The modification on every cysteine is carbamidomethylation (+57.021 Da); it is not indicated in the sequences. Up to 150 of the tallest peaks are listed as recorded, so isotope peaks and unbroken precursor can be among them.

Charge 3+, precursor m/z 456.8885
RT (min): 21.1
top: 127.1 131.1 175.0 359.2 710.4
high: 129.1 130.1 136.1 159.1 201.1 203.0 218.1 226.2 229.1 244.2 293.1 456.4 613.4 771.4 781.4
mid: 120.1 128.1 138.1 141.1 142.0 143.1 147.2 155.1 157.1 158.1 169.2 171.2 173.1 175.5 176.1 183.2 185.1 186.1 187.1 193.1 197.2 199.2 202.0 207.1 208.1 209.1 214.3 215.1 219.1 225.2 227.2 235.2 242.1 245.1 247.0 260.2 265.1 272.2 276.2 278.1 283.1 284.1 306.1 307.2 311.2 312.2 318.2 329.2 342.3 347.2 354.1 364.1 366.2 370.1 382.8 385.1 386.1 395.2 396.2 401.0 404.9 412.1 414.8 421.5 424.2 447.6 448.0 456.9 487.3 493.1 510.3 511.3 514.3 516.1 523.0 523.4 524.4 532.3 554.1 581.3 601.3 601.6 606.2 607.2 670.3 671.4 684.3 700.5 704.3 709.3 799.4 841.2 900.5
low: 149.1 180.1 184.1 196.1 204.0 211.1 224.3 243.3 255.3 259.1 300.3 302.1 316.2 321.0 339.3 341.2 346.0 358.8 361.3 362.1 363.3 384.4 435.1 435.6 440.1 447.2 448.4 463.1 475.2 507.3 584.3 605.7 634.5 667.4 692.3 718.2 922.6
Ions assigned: 175.0 (y_1 +R), 359.2 (y_3 +PS), 487.3 (y_4 +K), 601.3 (y_5 +N), 700.5 (y_6 +V), 771.4 (y_7 +A), 900.5 (y_8 +E), 532.3 (y_9++ +Y), 159.1 (b_2 +SA), 306.1 (b_3 +M(+15.99)), 157.1 (y_1-H2O), 131.1 (a_2), 278.1 (a_3), 244.2 (y_4++ or y_2-H2O), 136.1 (Y immonium)
Candidate peptides: {"SAM(+15.99)YEAVNKPSR": "99%"}
Mods: oxidation on M3
Chemical formula: C57H93N17O20S
Monoisotopic mass: 1367.6503 Da
Mass error: -4.9 ppm
Cleavages seen: 9 of 11
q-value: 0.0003
Source protein: TauD/TfdA-like domain-containing protein (AB1Y20_009314, A0AB34K0D8)
Position in protein: 166-177
Organism: Prymnesium parvum
Residues the ladder does not order: S1-A2, P10-S11

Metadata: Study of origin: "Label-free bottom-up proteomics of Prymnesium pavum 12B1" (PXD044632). Sample origin: Prymnesium parvum. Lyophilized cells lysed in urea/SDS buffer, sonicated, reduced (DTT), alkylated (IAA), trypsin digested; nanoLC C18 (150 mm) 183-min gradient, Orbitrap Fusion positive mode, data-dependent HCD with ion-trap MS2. Recorded for this sample: strain: 12B1; material: lyophilized cell pellet; extract: tryptic peptides (urea/SDS lysate). The protein sample was treated with trypsin for digestion. Instrument and fragmentation method: Orbitrap Fusion, HCD. Fragment tolerance: 0.5 m/z.